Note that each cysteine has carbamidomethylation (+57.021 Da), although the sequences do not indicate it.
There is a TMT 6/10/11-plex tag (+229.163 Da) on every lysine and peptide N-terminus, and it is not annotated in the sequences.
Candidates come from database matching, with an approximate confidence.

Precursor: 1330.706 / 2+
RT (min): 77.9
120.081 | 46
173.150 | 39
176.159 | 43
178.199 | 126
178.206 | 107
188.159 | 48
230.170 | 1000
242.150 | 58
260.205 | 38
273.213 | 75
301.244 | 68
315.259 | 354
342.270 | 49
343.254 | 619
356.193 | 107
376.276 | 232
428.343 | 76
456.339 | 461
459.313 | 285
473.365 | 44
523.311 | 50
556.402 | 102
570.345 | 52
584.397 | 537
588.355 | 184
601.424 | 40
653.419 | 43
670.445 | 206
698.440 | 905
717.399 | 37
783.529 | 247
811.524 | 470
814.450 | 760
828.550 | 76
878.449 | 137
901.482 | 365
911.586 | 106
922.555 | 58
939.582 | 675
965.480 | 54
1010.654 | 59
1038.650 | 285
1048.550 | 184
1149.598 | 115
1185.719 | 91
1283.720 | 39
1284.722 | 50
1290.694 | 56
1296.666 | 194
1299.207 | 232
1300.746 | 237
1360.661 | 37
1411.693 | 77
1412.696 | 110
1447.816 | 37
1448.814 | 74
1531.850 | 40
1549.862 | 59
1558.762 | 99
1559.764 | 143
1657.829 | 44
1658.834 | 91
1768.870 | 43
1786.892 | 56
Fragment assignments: 376.276 = y1, 523.311 = y2, 878.449 = y5, 965.480 = y6, 1360.661 = y9, 343.254 = b1, 456.339 = b2, 584.397 = b3, 698.440 = b4, 811.524 = b5, 939.582 = b6, 1038.650 = b7, 1185.719 = b8, 1300.746 = b9, 1447.816 = b10, 459.313 = y2-CH4SO, 588.355 = y3-CH4SO, 717.399 = y4-CH4SO, 814.450 = y5-CH4SO, 901.482 = y6-CH4SO, 1048.550 = y7-CH4SO, 1149.598 = y8-CH4SO, 1296.666 = y9-CH4SO, 1411.693 = y10-CH4SO, 1558.762 = y11-CH4SO, 1657.829 = y12-CH4SO, 922.555 = b6-NH3, 1283.720 = b9-NH3, 315.259 = a1, 428.343 = a2, 556.402 = a3, 670.445 = a4, 783.529 = a5, 911.586 = a6, 1010.654 = a7, 242.150 = int LQ, 356.193 = int LQN, 120.081 = F immonium, 230.170 = cleaved tag, 1284.722 = b9-NH3 13C, 1412.696 = y10-CH4SO 13C, 1559.764 = y11-CH4SO 13C
Sequence: ILQNIQVFDFTFSPEEM[Oxidation]K
Confidence: 99%
Modifications: oxidation on M17; Monoisotopic mass: 2659.3973 Da; Intensity explained: 87%; Backbone bonds with an ion: 14 of 17; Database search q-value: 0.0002; Protein match: Aldo-keto reductase family 1 member A1 (Akr1a1, Q9JII6); Protein positions: 270-287; Residues whose order the peaks leave open: T11-F12, P14-E16

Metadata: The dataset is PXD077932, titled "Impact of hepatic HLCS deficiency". Sample species: Mus musculus. Sample conditions: run type: fraction series; material: liver; genotype: Hlcs floxed; time: 24 h fasted; tmt mix: eGFP-injected control and iCre-injected Hlcs liver knockout; fraction: 11. enzyme=trypsin. Note that the data were acquired on Orbitrap Fusion Lumos with HCD fragmentation.